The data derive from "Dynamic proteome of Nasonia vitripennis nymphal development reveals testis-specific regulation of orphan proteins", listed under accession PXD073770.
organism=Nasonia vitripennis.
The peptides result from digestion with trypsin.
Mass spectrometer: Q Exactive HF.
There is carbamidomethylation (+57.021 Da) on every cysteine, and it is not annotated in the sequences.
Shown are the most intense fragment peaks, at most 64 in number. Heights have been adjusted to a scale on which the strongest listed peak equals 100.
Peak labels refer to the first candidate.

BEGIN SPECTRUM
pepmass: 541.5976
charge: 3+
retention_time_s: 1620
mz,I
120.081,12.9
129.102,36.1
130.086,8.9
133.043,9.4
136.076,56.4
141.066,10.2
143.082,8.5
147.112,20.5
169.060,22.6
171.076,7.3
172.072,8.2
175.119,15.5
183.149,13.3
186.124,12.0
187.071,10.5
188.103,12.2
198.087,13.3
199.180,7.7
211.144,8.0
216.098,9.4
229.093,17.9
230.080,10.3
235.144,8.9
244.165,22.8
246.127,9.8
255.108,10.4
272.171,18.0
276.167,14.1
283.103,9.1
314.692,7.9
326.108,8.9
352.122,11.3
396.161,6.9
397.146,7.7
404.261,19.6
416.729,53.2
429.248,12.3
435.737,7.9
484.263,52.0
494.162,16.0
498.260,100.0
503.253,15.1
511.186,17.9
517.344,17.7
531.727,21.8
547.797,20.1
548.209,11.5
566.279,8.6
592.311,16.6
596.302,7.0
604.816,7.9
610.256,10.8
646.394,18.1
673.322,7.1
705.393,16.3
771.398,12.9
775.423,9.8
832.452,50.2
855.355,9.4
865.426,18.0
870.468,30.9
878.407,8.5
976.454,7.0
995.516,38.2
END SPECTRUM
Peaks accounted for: 175.12 [y1+] | 276.17 [y2+] | 404.26 [y3+] | 517.34 [y4+] | 646.39 [y5+] | 775.42 [y6+] | 832.45 [y7+] | 416.73 [y7++] | 995.52 [y8+] | 498.26 [y8++] | 547.80 [y9++] | 604.82 [y10++] | 187.07 [b2+] | 314.69 [y5-H2O++] | 596.30 [y10-NH3++] | 169.06 [b2-H2O+] | 283.10 [b4-H2O+] | 397.15 [b5-H2O+] | 511.19 [b6-H2O+] | 610.26 [b7-H2O+] | 216.10 [a3+] | 172.07 [int(GN)] | 229.09 [int(NN)] | 136.08 [immonium Y]
Potential peptides:
1) EGGGNNVYGEEIKTR, 0.99
Formula: C67H107N21O26 | Monoisotopic mass: 1621.7696 Da | Error: +0.8 ppm | Explained intensity: 50% | Bonds covered: 11 of 14 | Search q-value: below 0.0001 | Source protein: Glutathione synthetase (100119189, A0A7M7QND2) | Position in protein: 371-385 | Taxon: Nasonia vitripennis | Measured neutral mass: 1621.771 Da